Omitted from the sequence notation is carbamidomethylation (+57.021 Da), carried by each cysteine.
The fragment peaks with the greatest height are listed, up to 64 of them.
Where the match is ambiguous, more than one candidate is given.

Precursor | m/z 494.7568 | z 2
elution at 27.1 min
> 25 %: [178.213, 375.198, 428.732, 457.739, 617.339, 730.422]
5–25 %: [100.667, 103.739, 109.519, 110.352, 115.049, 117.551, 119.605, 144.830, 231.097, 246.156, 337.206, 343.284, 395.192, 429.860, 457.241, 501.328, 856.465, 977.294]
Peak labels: 246.156: y(2) +AR; 375.198: y(3) +E; 617.339: y(4) +K(gg); 730.422: y(5) +L; 231.097: a(2)
Match: EELK(gg)EAR (98%)
Modified residues: a diglycine remnant of ubiquitin on K4
Monoisotopic mass: 987.4985 Da
Precursor error: +0.5 ppm
Share of listed intensity explained: 29%
Cleavages seen: 4 of 6
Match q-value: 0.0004

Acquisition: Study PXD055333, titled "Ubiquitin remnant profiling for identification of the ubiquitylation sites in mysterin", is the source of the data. Sample: Homo sapiens. Sample conditions: strain: HEK293T; material: cells; genotype: mysterin RZ finger mutant (H4509A) overexpression; extract: K-ε-GG ubiquitin remnant peptide enrichment. Protease: trypsin. Spectra were acquired by HCD fragmentation; the instrument was Orbitrap Fusion Lumos.